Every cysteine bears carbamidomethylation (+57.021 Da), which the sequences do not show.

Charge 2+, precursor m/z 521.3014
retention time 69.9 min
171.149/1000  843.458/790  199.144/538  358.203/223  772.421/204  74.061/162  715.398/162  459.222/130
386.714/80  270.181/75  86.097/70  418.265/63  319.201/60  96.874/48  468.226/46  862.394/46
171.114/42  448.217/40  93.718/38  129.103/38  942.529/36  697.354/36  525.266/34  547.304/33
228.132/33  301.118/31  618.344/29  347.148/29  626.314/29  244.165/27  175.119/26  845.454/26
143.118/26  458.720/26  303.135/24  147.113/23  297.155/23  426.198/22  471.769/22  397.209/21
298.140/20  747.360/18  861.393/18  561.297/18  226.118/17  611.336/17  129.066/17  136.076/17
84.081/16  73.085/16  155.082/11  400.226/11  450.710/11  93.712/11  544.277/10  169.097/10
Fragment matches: 147.113: y1 | 319.201: y3 | 418.265: y4 | 547.304: y5 | 618.344: y6 | 715.398: y7 | 358.203: y7++ | 772.421: y8 | 386.714: y8++ | 843.458: y9 | 942.529: y10 | 471.769: y10++ | 199.144: b2 | 270.181: b3 | 129.103: y1-H2O | 171.149: a2 | 129.066: internal AG | 143.118: internal VA-CO | 155.082: internal GP | 169.097: internal PA | 171.114: internal VA | 226.118: internal AGP | 228.132: internal VAG | 297.155: internal AGPA | 298.140: internal PAE | 397.209: internal PAEV | 74.061: immonium T | 84.081: immonium K-NH3
Top candidate: VVAGPAEVTAK, probability 0.99
Chemical formula: C46H80N12O15 | Error: +1.6 ppm | Peptide ends: one end was not made by the enzyme | Residues the ladder does not order: T9-A10

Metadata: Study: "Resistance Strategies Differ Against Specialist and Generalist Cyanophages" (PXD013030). Sample details: organism: Synechococcus; treatment: cyanophage infection. Protease for the digest: trypsin. Tandem mass spectra were obtained on Q Exactive by means of HCD fragmentation.